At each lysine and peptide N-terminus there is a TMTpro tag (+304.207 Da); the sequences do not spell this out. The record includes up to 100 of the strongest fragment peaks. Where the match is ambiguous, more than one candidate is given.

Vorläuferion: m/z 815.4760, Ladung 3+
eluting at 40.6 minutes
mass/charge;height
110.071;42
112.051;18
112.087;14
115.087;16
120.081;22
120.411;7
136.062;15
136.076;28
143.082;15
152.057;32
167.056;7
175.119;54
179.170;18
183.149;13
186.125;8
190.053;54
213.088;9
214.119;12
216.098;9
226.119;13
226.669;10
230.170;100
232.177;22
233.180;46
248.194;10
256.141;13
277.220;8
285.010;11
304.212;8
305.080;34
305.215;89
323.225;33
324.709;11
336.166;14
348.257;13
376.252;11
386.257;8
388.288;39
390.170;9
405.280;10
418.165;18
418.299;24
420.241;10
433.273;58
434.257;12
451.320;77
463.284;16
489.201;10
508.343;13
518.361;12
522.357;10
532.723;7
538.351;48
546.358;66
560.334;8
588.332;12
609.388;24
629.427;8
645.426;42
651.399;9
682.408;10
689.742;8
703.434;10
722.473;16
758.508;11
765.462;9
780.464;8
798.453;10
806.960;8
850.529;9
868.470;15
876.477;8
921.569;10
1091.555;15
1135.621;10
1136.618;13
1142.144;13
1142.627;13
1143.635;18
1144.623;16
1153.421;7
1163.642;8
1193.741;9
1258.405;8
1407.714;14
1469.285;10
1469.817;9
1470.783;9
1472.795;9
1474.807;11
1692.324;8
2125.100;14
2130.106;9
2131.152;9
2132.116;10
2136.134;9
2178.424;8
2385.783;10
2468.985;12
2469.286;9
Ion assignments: 451.320 is y1, 538.351 is y2, 609.388 is y3, 722.473 is y4, 850.529 is y5, 921.569 is y6, 433.273 is b1, 546.358 is b2, 645.426 is b3, 1091.555 is b7, 405.280 is a1, 518.361 is a2, 305.215 is intact tag
Ranked matches:
1. QLVSDEDKAQLASK, probability 99%
Error: -1.7 ppm
Explained intensity: 26%
Backbone bonds with an ion: 10 of 13
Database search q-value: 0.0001
Protein's organism: Homo sapiens
Precursor neutral mass: 2443.406 Da
Order not shown by the fragments: S4-D7

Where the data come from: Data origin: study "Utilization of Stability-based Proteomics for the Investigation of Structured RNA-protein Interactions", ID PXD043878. The sample was prepared from Homo sapiens. Conditions of this sample: strain: LNCaP; material: nuclear lysate. The proteins underwent trypsin digestion. Note that the data were acquired on Orbitrap Exploris 480 with HCD fragmentation.